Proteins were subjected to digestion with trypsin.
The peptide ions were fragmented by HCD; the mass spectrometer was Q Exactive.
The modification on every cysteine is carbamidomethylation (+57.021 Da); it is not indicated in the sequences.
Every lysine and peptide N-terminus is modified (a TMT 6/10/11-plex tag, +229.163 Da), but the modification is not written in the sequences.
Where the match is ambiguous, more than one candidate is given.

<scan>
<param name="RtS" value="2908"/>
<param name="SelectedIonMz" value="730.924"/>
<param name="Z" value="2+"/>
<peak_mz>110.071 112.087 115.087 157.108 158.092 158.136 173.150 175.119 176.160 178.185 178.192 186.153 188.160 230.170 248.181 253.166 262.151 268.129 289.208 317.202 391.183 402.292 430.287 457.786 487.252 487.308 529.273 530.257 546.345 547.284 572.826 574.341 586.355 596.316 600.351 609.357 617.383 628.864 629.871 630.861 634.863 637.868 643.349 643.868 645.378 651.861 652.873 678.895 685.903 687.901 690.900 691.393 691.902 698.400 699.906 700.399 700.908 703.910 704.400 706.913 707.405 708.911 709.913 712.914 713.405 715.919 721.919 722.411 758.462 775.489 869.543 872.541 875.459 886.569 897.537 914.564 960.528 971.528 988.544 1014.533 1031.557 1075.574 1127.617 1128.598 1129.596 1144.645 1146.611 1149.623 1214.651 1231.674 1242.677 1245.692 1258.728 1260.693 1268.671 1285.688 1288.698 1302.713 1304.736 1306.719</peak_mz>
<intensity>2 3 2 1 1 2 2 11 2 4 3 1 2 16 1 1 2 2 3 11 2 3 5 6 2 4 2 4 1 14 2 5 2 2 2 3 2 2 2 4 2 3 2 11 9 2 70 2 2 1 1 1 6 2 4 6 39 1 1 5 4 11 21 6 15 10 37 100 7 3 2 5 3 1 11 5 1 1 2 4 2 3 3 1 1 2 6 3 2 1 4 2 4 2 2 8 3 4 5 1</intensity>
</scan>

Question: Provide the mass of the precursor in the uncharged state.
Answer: M = (m/z − 1.00728) × 2 = 1459.833 Da.

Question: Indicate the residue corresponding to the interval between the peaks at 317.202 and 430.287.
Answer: For a gap of 113.085, the match is leucine or isoleucine (L/I), with residue mass 113.084.

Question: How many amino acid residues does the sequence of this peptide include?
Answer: The peptide is 12 residues long.

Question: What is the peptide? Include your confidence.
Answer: SLGSALRPSTSR (confidence 0.99)

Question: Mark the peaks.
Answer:
| m/z | ion |
|---|---|
| 175.119 | y1+ |
| 262.151 | y2+ |
| 547.284 | y5+ |
| 1031.557 | y10+ |
| 1144.645 | y11+ |
| 572.826 | y11++ |
| 317.202 | b1+ |
| 430.287 | b2+ |
| 487.308 | b3+ |
| 574.341 | b4+ |
| 645.378 | b5+ |
| 758.462 | b6+ |
| 914.564 | b7+ |
| 457.786 | b7++ |
| 600.351 | b10++ |
| 643.868 | b11++ |
| 157.108 | y1-H2O+ |
| 158.092 | y1-NH3+ |
| 529.273 | y5-H2O+ |
| 530.257 | y5-NH3+ |
| 1014.533 | y10-NH3+ |
| 1127.617 | y11-NH3+ |
| 897.537 | b7-NH3+ |
| 634.863 | b11-H2O++ |
| 289.208 | a1+ |
| 402.292 | a2+ |
| 546.345 | a4+ |
| 617.383 | a5+ |
| 886.569 | a7+ |
| 721.919 | p-H2O++ |
| 722.411 | p-NH3++ |
| 112.087 | R-NH3 immonium |
| 230.170 | cleaved tag |

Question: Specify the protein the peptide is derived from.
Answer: Vimentin (VIM, P08670), residues 39 to 50.

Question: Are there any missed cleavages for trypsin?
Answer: None were missed.